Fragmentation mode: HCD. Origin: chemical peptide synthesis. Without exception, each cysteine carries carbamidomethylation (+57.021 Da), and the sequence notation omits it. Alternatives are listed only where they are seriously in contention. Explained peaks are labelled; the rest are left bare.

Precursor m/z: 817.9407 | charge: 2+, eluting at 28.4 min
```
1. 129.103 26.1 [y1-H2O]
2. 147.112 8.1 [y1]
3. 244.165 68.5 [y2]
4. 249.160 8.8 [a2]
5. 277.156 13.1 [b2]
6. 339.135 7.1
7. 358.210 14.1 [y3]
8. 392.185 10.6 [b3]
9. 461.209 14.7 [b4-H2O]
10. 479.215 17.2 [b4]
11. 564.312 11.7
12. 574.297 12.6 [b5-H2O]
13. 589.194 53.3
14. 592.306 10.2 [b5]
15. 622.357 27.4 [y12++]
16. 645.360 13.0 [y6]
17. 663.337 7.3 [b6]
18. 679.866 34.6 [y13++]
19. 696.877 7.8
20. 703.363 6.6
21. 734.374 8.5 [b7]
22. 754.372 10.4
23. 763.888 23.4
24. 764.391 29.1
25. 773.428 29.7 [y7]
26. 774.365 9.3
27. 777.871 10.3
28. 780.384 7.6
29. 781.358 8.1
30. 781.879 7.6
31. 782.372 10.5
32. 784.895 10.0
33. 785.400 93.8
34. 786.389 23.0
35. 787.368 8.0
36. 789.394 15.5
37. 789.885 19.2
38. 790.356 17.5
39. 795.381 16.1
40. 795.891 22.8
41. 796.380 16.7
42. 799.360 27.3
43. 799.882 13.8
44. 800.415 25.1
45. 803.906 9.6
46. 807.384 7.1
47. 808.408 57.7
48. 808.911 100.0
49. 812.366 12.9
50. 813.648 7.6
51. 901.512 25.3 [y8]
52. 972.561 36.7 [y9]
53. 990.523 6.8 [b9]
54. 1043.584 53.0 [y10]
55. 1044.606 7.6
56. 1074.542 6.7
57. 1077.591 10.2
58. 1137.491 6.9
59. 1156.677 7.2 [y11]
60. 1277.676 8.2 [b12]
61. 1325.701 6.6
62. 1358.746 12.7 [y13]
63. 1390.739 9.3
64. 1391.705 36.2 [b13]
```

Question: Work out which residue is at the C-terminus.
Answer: Lysine (K).

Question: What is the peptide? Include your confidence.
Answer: YLDSIAAKQSSLNPK
Certainty: 99%

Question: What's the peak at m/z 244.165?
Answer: The peak at m/z 244.165 belongs to y2, i.e. the last 2 residues (PK), charge 1+.

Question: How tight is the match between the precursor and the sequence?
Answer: m/z (calc) = 817.9410; error = -0.4 ppm.

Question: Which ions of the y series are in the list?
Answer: y1, y2, y3, y6, y7, y8, y9, y10, y11, y12 and y13.